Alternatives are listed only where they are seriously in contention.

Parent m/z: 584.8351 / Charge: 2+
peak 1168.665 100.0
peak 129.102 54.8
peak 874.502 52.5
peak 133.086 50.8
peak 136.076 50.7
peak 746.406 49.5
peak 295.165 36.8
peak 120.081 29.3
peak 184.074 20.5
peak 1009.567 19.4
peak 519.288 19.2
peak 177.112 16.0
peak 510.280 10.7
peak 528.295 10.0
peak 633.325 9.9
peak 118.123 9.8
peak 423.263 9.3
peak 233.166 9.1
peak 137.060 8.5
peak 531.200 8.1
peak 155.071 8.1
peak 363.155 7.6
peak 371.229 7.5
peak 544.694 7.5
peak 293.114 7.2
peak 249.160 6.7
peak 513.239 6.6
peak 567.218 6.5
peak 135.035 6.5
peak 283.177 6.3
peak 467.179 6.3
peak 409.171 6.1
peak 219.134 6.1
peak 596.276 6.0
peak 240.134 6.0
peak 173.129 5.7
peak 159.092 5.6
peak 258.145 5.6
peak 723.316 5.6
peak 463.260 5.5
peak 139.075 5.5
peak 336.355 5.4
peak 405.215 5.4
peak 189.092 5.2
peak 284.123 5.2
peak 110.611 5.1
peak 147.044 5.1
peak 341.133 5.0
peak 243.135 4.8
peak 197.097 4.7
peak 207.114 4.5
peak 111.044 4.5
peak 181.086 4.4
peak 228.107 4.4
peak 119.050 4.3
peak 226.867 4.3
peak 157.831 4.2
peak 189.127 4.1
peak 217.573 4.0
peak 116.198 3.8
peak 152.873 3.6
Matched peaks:
120.08,imm(F)
136.08,imm(Y)
240.13,b2-H2O+
258.15,b2+
295.17,y2+
405.22,b3+
423.26,y3+
510.28,b8-H2O++
519.29,b8++
633.33,b5+
746.41,b6+
874.50,b7+
1168.67,precursor+
Top candidate: KEFDLLKYI (99%)
Chemical formula: C57H89N11O15 | Monoisotopic mass: 1167.6540 Da | Precursor error: +1.4 ppm | Explained intensity: 48% | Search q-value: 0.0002 | Source protein: Flavin-containing monooxygenase 5 (FMO5, P49326) | Species: Homo sapiens | Neutral mass: 1167.656 Da

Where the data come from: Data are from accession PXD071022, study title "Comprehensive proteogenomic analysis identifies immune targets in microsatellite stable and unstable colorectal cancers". Derived from Homo sapiens. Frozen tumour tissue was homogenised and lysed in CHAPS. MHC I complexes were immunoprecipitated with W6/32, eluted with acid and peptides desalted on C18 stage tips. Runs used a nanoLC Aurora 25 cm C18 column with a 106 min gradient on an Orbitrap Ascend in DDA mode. Experimental condition: material: primary tumor tissue (large intestine); clinical group: mucinous adenocarcinoma; extract: HLA class I peptides (W6/32 immunoprecipitation). The spectra come from peptides that were not subjected to protease digestion. Note that the instrument was Orbitrap Ascend.